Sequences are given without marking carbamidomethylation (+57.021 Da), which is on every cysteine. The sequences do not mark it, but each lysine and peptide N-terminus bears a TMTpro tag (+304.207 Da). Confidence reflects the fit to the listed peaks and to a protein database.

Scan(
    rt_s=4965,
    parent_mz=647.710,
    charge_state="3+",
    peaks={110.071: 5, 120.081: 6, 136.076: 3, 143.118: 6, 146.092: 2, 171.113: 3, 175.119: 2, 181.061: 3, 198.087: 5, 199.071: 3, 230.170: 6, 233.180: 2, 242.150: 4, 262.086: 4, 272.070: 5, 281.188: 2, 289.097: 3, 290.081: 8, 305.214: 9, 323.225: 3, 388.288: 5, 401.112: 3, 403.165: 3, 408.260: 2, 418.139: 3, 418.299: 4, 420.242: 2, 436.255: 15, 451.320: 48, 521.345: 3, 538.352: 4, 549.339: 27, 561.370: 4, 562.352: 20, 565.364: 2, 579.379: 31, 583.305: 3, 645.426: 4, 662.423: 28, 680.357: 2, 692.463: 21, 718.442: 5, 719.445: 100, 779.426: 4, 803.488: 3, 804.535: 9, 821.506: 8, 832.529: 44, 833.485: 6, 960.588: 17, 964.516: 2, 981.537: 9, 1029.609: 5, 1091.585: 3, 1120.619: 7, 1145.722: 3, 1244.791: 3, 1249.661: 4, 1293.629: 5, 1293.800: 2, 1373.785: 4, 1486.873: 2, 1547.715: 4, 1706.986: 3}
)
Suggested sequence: MILGIQCELQK (confident, 99%)
Mods: only the fixed ones
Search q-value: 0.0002
Protein match: Teneurin transmembrane protein 1 (Tenm1, A0ABK0LR19)
Species: Rattus norvegicus
Neutral mass: 1940.108 Da
Order taken from the database: none
Peak labels: b4 at 719.45, y1 at 451.32, b5 at 832.53, y2 at 579.38, b3 at 662.42, b2 at 549.34, y3 at 692.46, y2-NH3 at 562.35, b6 at 960.59, b1 at 436.26, a5 at 804.54, whole tag at 305.21, y5 at 981.54, internal CE at 290.08, y4 at 821.51, b7 at 1120.62, internal LG-CO at 143.12, internal CE-H2O at 272.07, y2-H2O at 561.37, internal CE-CO at 262.09, b8 at 1249.66, internal IQ at 242.15, internal LG at 171.11, internal CEL at 403.17, a2 at 521.35, internal QC at 289.10, internal QCE at 418.14, y6-H2O at 1091.59, y4-H2O at 803.49, y5-NH3 at 964.52, a1 at 408.26

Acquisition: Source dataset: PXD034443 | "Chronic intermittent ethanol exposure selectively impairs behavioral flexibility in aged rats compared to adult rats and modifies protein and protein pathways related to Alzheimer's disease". Sample organism: Rattus norvegicus. Recorded for this sample: material: hippocampus; time: young adult (8 weeks old at start); tmt mix: ethanol gavage and water gavage rats; fraction: 16. The proteins had been digested by trypsin. Data were collected on Q Exactive HF.